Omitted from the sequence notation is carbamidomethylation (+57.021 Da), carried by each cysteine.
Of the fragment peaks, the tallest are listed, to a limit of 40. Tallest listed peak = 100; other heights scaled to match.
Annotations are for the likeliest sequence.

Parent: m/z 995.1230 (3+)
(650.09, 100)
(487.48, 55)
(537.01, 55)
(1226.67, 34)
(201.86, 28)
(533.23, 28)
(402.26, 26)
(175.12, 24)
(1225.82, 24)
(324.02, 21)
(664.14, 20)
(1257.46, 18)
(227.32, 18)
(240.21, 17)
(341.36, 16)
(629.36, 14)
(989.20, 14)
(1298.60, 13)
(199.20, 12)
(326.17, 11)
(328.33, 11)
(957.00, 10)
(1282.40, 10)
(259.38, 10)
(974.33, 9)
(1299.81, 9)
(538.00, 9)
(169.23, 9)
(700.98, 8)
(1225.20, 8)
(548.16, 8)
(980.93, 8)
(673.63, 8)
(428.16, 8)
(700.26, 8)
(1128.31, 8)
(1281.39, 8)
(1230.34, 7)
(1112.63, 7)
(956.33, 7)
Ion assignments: y1 +R (175.12); y3 +AR (402.26); y3++ (201.86); y4++ +D (259.38); y8++ (487.48); y9++ +V (537.01); y11 +PE (1298.60); y11++ (650.09); y12++ +T (700.26); y21++ (1112.63); y23++ +PE (1225.82); b5 (533.23); b11 (1128.31); b12 +E (1257.46); b12++ or y5-NH3 (629.36); b25-H2O++ or b25-NH3++ (1282.40)
Candidate peptides:
1. DSSSRPETGPNESPAATPEVPTEEDARR picked at isotope +1, 0.30

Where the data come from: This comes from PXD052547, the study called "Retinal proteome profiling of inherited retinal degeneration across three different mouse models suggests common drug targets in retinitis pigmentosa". The material is from Mus musculus. Sample details: material: retina; genotype: RhoP23H/WT heterozygous; health: retinitis pigmentosa model (autosomal dominant). Digest: trypsin. Instrument: Orbitrap Fusion Lumos, HCD. Fragment m/z values are accurate only to about 0.5.